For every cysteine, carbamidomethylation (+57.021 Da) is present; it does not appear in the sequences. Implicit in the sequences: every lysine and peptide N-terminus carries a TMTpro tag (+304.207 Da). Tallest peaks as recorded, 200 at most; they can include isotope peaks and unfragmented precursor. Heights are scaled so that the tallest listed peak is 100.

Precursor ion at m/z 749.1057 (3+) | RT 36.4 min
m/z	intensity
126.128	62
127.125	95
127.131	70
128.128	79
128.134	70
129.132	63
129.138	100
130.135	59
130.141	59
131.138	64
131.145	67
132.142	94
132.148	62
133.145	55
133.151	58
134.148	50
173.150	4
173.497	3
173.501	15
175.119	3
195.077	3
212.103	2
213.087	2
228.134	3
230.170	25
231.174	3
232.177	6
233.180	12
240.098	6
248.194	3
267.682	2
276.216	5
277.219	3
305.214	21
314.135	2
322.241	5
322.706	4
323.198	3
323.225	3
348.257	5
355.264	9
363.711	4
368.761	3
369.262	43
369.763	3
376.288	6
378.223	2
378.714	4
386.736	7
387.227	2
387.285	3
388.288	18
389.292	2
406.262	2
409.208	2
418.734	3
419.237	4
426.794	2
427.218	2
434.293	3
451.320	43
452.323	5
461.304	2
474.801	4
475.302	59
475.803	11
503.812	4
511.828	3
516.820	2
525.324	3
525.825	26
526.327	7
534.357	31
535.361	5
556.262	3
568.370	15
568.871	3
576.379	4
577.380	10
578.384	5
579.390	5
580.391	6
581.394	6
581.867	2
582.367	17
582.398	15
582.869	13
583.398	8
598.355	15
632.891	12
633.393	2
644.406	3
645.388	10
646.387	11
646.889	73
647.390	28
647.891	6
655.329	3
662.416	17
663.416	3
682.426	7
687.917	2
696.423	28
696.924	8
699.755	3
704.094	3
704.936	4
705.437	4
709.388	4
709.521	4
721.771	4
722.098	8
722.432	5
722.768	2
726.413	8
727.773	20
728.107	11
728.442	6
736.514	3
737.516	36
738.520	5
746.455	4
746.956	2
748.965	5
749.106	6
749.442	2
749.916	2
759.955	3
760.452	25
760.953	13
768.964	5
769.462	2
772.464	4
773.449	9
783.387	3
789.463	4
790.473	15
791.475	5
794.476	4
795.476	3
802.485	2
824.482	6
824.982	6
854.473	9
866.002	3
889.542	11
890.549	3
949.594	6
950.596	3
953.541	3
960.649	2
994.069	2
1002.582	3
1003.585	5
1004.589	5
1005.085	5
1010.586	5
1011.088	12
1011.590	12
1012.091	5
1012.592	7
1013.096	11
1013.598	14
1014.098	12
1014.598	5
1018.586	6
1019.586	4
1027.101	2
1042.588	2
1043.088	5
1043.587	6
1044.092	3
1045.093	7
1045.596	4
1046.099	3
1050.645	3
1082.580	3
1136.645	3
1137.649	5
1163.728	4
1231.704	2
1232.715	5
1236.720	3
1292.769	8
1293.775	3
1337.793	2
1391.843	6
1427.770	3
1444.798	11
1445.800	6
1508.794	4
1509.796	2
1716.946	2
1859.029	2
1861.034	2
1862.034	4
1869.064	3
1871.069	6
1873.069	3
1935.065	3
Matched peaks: 129.138 [reporter] | 127.125 [reporter] | 132.142 [reporter] | 128.128 [reporter] | 646.889 [b_6^2] | 127.131 [reporter] | 128.134 [reporter] | 131.145 [reporter] | 131.138 [reporter] | 129.132 [reporter] | 132.148 [reporter] | 126.128 [reporter] | 130.135 [reporter] | 130.141 [reporter] | 475.302 [b_3^2] | 133.151 [reporter] | 133.145 [reporter] | 134.148 [reporter] | 369.262 [b_1^2] | 451.320 [y_1] | 737.516 [b_1] | 534.357 [y_2-CH4SO] | 696.423 [b_7^2] | 647.390 [b_6^2 isotope] | 525.825 [b_4^2] | 760.452 [b_8^2] | 305.214 [whole tag] | 727.773 [prec-CH4SO^3] | 582.367 [b_5^2] | 662.416 [y_3-CH4SO] | 598.355 [y_2] | 790.473 [y_4-CH4SO] | 582.869 [b_5^2 isotope] | 760.953 [b_8^2 isotope] | 475.803 [b_3^2 isotope] | 889.542 [y_5-CH4SO] | 728.107 [prec-CH4SO^3 isotope] | 1444.798 [y_10-CH4SO] | 854.473 [y_4] | 1292.769 [b_6] | 726.413 [y_3] | 696.924 [b_7^2 isotope] | 526.327 [b_4^2 isotope] | 824.482 [b_9^2] | 1018.586 [y_6-CH4SO] | 1445.800 [y_10-CH4SO isotope] | 728.442 [prec-CH4SO^3 2nd isotope] | 824.982 [b_9^2 isotope] | 949.594 [b_3] | 647.891 [b_6^2 2nd isotope] | 1391.843 [b_7] | 749.106 [prec^3] | 535.361 [y_2-CH4SO isotope] | 791.475 [y_4-CH4SO isotope] | 452.323 [y_1 isotope] | 738.520 [b_1 isotope] | 1232.715 [y_8-CH4SO] | 709.388 [y_3-NH3] | 1163.728 [b_5] | 709.521 [a_1] | 363.711 [y_3^2] | 1508.794 [y_10] | 1019.586 [y_6-CH4SO isotope] | 1293.775 [b_6 isotope] | 1082.580 [y_6] | 663.416 [y_3-CH4SO isotope] | 228.134 [int. VQ] | 655.329 [int. PDTIEV] | 950.596 [b_3 isotope] | 556.262 [int. PDTIE] | 369.763 [b_1^2 isotope] | 890.549 [y_5-CH4SO isotope] | 953.541 [y_5] | 434.293 [y_1-NH3] | 1050.645 [b_4] | 1509.796 [y_10 isotope] | 516.820 [b_4-H2O^2] | 749.442 [prec^3 isotope] | 427.218 [int. PDTI] | 314.135 [int. PDT] | 213.087 [int. PD]
Candidate: KPDTIEVQQM[Oxidation]K - confident
PTMs: oxidation on M10 | Precursor error: -0.7 ppm | Backbone bonds with an ion: 9 of 10 | Precursor neutral mass: 2244.295 Da | Order not fixed by the main ion series: P2-D3

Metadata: Sample species: Rattus norvegicus. Protease for the digest: trypsin. Setup: Orbitrap Fusion, HCD.